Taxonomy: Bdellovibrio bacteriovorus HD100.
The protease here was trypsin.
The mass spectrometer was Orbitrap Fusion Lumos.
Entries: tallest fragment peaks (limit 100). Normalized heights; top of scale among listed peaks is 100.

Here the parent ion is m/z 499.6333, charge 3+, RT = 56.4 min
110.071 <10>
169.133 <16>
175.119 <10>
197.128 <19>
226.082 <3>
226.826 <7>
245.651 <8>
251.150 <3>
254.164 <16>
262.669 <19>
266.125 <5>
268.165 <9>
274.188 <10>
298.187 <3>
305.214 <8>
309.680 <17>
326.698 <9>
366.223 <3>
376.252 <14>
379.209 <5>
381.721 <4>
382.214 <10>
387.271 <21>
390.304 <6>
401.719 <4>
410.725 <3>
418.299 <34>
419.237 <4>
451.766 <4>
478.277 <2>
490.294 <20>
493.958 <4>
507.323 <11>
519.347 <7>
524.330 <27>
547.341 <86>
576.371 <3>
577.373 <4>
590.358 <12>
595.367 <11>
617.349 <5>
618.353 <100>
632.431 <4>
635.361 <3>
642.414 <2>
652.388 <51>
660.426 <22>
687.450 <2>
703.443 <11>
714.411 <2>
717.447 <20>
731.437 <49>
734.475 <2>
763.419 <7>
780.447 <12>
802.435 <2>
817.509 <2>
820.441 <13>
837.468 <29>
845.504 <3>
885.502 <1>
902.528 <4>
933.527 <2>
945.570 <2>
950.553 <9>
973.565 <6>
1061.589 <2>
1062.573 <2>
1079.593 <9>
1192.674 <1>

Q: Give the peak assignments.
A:
- b2, 547.341
- y6, 652.388
- b1, 418.299
- y8, 837.468
- y4, 524.330
- b3, 660.426
- y3, 387.271
- b4, 717.447
- y4++, 262.669
- y8-NH3, 820.441
- y7, 780.447
- y5, 595.367
- H immonium, 110.071
- y1, 175.119
- y7-NH3++, 382.214
- y2, 274.188
- y9, 950.553
- y10, 1079.593
- y6++, 326.698
- tag ion, 305.214
- y7-NH3, 763.419
- a2, 519.347
- a1, 390.304
- b7, 973.565
- internal-GAH, 266.125
- internal-GAHI, 379.209
- b6, 902.528
- p-NH3+++, 493.958
- a3, 632.431
- y8++, 419.237
- y8-NH3++, 410.725
- y5++, 298.187
- b5, 845.504
- internal-HI, 251.150
- y6-NH3, 635.361
- y9-NH3, 933.527
- b3-H2O, 642.414
- y10-NH3, 1062.573
- y10-H2O, 1061.589
- a7, 945.570
- a5, 817.509
- b6-NH3, 885.502

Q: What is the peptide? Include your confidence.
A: (tmtpro)-LELGQGAHIVR
Assignment confidence: near certain, 99%

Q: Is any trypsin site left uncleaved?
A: None present.

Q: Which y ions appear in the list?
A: y1, y2, y3, y4, y5, y6, y7, y8, y9 and y10.

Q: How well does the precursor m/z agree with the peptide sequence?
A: The deviation from the calculated m/z of 499.6338 is -1.0 ppm.

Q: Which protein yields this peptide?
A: Peptidyl-prolyl cis-trans isomerase (B9G79_16630, A0A1Z3NCB3), residues 94 to 104.